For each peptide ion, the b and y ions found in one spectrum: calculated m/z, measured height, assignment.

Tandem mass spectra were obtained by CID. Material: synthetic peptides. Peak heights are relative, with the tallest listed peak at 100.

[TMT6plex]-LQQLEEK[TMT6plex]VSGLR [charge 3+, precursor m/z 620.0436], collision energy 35
343.254 20 b(1)
345.224 2 y(3)
432.257 9 y(4)
444.795 25 y(6)²⁺
471.313 14 b(2)
509.316 52 y(7)²⁺
531.325 7 y(5)
573.838 11 y(8)²⁺
599.371 30 b(3)
630.380 11 y(9)²⁺
664.403 50 b(7)²⁺
694.409 11 y(10)²⁺
712.456 16 b(4)
713.937 50 b(8)²⁺
757.453 25 b(9)²⁺
758.438 50 y(11)²⁺
785.964 66 b(10)²⁺
841.498 39 b(5)
842.506 100 b(11)²⁺
888.583 2 y(6)
970.541 16 b(6)
1017.625 2 y(7)
1146.668 2 y(8)

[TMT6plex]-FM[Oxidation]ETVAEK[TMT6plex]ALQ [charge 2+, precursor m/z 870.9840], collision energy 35
377.239 8 b(1)
524.274 2 b(2)
653.317 5 b(3)
682.868 2 y(10)²⁺
688.456 19 y(4)
705.889 23 b(8)²⁺
741.407 54 b(9)²⁺
754.364 6 b(4)
797.949 100 b(10)²⁺
817.498 14 y(5)
853.433 14 b(5)
888.535 17 y(6)
924.470 6 b(6)
987.604 8 y(7)
1053.512 12 b(7)
1088.651 15 y(8)
1217.694 6 y(9)
1364.729 4 y(10)

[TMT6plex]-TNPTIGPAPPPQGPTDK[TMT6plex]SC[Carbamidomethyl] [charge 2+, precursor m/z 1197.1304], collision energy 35
445.261 12 b(2)
542.314 6 b(3)
609.803 3 y(9)²⁺
623.338 18 y(3)
643.361 21 b(4)
658.329 4 y(10)²⁺
706.856 8 y(11)²⁺
738.365 12 y(4)
742.374 1 y(12)²⁺
756.445 41 b(5)
790.901 5 y(13)²⁺
813.467 24 b(6)
819.411 11 y(14)²⁺
839.413 11 y(5)
875.953 4 y(15)²⁺
910.520 14 b(7)
926.477 8 y(16)²⁺
936.466 9 y(6)
975.004 20 y(17)²⁺
981.557 88 b(8)
993.487 26 y(7)
1032.025 32 y(18)²⁺
1064.594 25 b(17)²⁺
1078.609 11 b(9)
1108.110 19 b(18)²⁺
1121.546 11 y(8)
1175.662 7 b(10)
1218.599 17 y(9)
1272.715 4 b(11)
1315.651 22 y(10)
1400.774 8 b(12)
1412.704 100 y(11)
1457.795 4 b(13)
1483.741 5 y(12)
1580.794 14 y(13)
1637.815 51 y(14)
1655.895 1 b(15)
1750.900 3 y(15)
1770.922 9 b(16)
1949.000 6 y(17)

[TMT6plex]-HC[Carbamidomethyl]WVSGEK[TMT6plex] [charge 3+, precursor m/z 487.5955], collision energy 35
264.134 2 b(2)²⁺
325.190 7 y(4)²⁺
357.173 68 b(3)²⁺
367.229 7 b(1)
374.724 5 y(5)²⁺
376.276 28 y(1)
406.707 89 b(4)²⁺
450.223 35 b(5)²⁺
467.763 7 y(6)²⁺
505.318 12 y(2)
527.260 11 b(2)
543.255 19 b(7)²⁺
547.779 5 y(7)²⁺
562.340 42 y(3)
649.372 100 y(4)
713.339 12 b(3)
748.440 11 y(5)
812.407 9 b(4)

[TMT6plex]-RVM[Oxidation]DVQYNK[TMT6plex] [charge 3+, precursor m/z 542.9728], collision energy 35
193.639 6 b(1)²⁺
243.174 4 b(2)²⁺
245.663 2 y(2)²⁺
316.691 8 b(3)²⁺
327.195 8 y(3)²⁺
374.205 100 b(4)²⁺
376.276 28 y(1)
386.271 21 b(1)
391.224 11 y(4)²⁺
423.739 19 b(5)²⁺
440.758 8 y(5)²⁺
485.340 15 b(2)
487.768 60 b(6)²⁺
490.319 64 y(2)
498.272 13 y(6)²⁺
569.300 23 b(7)²⁺
621.323 2 y(8)²⁺
626.321 19 b(8)²⁺
632.375 28 b(3)
653.382 62 y(3)
747.402 8 b(4)
781.441 19 y(4)
846.471 8 b(5)
880.509 66 y(5)
974.529 4 b(6)
995.536 2 y(6)

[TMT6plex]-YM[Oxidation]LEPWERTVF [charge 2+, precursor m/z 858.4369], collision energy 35
366.202 1 y(3)
393.234 19 b(1)
522.303 9 y(4)
540.269 3 b(2)
588.806 11 y(9)²⁺
651.346 6 y(5)
653.353 16 b(3)
662.324 4 y(10)²⁺
675.839 12 b(8)²⁺
726.363 18 b(9)²⁺
775.897 100 b(10)²⁺
782.396 33 b(4)
837.425 6 y(6)
934.478 40 y(7)
1063.521 11 y(8)
1065.528 3 b(6)
1176.605 7 y(9)
1194.570 6 b(7)
1323.640 25 y(10)

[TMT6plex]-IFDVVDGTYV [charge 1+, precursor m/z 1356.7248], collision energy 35
490.323 4 b(2)
605.350 46 b(3)
704.418 24 b(4)
803.486 24 b(5)
918.513 100 b(6)
975.535 13 b(7)
1076.583 33 b(8)
1239.646 22 b(9)

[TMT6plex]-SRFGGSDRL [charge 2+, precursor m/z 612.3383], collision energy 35
288.203 33 y(2)
454.241 1 y(8)²⁺
468.740 31 b(7)²⁺
473.303 5 b(2)
490.262 1 y(4)
546.791 89 b(8)²⁺
547.283 100 y(5)
620.372 1 b(3)
734.415 1 b(5)
751.373 7 y(7)
821.447 1 b(6)
936.474 62 b(7)

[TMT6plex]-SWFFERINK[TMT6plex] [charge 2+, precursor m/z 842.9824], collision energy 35
317.202 23 b(1)
376.276 41 y(1)
380.256 12 y(4)²⁺
444.777 1 y(5)²⁺
490.319 30 y(2)
503.282 38 b(2)
518.311 5 y(6)²⁺
541.785 19 b(6)²⁺
591.845 9 y(7)²⁺
598.327 6 b(7)²⁺
603.403 40 y(3)
650.350 52 b(3)
655.348 68 b(8)²⁺
684.885 17 y(8)²⁺
759.504 100 y(4)
797.418 43 b(4)
888.546 19 y(5)
926.461 99 b(5)
1035.615 45 y(6)
1082.562 31 b(6)
1182.683 44 y(7)
1195.646 12 b(7)
1309.689 32 b(8)
1368.763 36 y(8)

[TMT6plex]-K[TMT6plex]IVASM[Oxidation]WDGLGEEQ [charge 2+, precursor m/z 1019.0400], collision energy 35
462.183 3 y(4)
575.267 2 y(5)
587.428 14 b(1)
632.289 22 y(6)
645.886 3 b(7)²⁺
700.512 24 b(2)
703.399 75 b(8)²⁺
731.910 28 b(9)²⁺
747.316 7 y(7)
788.452 50 b(10)²⁺
799.581 25 b(3)
816.963 19 b(11)²⁺
870.618 26 b(4)
881.484 64 b(12)²⁺
933.395 8 y(8)
946.005 100 b(13)²⁺
957.650 13 b(5)
1080.430 2 y(9)
1104.685 12 b(6)
1167.462 3 y(10)
1238.499 2 y(11)
1290.764 9 b(7)
1337.568 2 y(12)
1405.791 49 b(8)
1450.652 1 y(13)
1462.813 5 b(9)
1575.897 7 b(10)
1632.918 1 b(11)
1761.961 3 b(12)
1891.004 1 b(13)

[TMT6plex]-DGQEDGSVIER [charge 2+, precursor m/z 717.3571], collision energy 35
302.177 1 y(5)²⁺
304.162 2 y(2)
345.197 15 b(1)
402.219 4 b(2)
417.246 2 y(3)
516.314 1 y(4)
530.277 5 b(3)
545.262 2 y(10)²⁺
603.346 3 y(5)
659.320 14 b(4)
660.367 100 y(6)
774.347 84 b(5)
775.394 24 y(7)
831.368 4 b(6)
904.437 4 y(8)
918.400 8 b(7)
1017.469 16 b(8)
1032.496 2 y(9)
1089.517 25 y(10)
1130.553 11 b(9)
1259.595 22 b(10)

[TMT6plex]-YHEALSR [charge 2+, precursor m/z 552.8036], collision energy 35
175.119 14 y(1)
262.151 5 y(2)
288.161 1 y(5)²⁺
356.690 12 y(6)²⁺
365.690 68 b(4)²⁺
375.235 6 y(3)
393.234 41 b(1)
422.232 15 b(5)²⁺
446.272 100 y(4)
465.748 25 b(6)²⁺
530.292 95 b(2)
575.315 19 y(5)
659.335 81 b(3)
712.374 68 y(6)
730.372 40 b(4)
843.456 37 b(5)
930.488 29 b(6)

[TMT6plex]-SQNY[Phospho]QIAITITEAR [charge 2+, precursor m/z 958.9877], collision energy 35
317.202 14 b(1)
375.199 4 y(3)
402.235 3 y(7)²⁺
445.261 16 b(2)
476.246 23 y(4)
558.325 8 y(10)²⁺
559.304 19 b(3)
589.330 23 y(5)
679.839 96 y(11)²⁺
690.378 100 y(6)
736.861 1 y(12)²⁺
800.890 6 y(13)²⁺
802.333 29 b(4)
803.462 50 y(7)
874.499 75 y(8)
930.392 29 b(5)
987.583 23 y(9)
1043.476 47 b(6)
1114.513 58 b(7)
1115.642 36 y(10)
1227.597 82 b(8)
1328.645 5 b(9)
1358.672 12 y(11)
1441.729 6 b(10)
1472.714 24 y(12)
1542.777 5 b(11)
1600.773 2 y(13)
1671.819 12 b(12)
1742.856 14 b(13)